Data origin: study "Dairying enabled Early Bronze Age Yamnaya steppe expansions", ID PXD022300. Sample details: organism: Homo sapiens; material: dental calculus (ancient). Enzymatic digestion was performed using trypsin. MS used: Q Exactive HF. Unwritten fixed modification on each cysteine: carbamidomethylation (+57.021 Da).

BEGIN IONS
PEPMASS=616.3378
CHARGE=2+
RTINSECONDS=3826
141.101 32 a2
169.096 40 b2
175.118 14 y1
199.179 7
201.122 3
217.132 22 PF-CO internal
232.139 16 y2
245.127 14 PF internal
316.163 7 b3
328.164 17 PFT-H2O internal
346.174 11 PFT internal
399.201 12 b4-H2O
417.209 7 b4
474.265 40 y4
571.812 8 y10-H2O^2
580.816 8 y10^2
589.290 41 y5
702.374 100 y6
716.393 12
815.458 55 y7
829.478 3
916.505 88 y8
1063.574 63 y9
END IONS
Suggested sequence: APFTILDLEGR
How sure: 0.99
Other contenders: nothing close
Calculated monoisotopic mass: 1230.6608 Da; Precursor error: +0.2 ppm; Matched intensity: 96%; Bond coverage: 9 of 10; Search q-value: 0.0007; Measured neutral mass: 1230.661 Da; Residues the ladder does not order: L8-E9